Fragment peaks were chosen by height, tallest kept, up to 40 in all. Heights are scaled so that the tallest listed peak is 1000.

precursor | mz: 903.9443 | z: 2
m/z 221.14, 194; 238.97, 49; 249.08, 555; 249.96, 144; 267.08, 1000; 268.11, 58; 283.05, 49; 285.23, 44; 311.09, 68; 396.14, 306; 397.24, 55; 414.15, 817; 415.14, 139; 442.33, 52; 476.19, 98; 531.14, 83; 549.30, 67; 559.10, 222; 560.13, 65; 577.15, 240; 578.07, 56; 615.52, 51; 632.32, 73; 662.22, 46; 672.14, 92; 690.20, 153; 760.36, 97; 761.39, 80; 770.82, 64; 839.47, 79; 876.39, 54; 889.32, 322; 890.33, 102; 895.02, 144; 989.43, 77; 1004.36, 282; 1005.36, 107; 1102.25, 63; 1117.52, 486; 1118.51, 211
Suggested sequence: EHFYIIDEQNNTRK - near certain
Mods: none
Molecular formula: C79H119N23O26
Calculated monoisotopic mass: 1805.8697 Da
Share of listed intensity explained: 84%
Bonds covered: 9 of 13
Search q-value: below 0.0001
Taxon: Bacillus subtilis
Order taken from the database: N10-K14
Fragment ions: b2 (267.08) | b3 (414.15) | b2-H2O (249.08) | y9 (1117.52) | y7 (889.32) | b3-H2O (396.14) | y8 (1004.36) | b4 (577.15) | b4-H2O (559.10) | y9 isotope (1118.51) | b5 (690.20) | prec-H2O++ (895.02) | b3 isotope (415.14) | y8 isotope (1005.36) | y7 isotope (890.33) | y6 (760.36) | b5-H2O (672.14) | y13++ (839.47) | y5 (632.32) | a4 (549.30) | y12++ (770.82) | b4 isotope (578.07) | b3-H2O isotope (397.24) | a2 (238.97) | a5 (662.22) | y2-H2O (285.23)

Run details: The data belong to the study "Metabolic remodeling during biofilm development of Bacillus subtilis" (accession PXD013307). Source species: Bacillus subtilis subsp. subtilis NCIB 3610 = ATCC 6051 = DSM 10. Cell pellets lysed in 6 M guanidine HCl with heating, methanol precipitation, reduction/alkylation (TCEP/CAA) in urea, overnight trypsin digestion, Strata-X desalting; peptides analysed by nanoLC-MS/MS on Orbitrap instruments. The sample: strain: NCIB 3610; material: pellicle biofilm cells; time: 28 h. The enzyme used for digestion was trypsin. Fragmentation used: HCD. The fragment scans are low resolution (about ±0.5 m/z).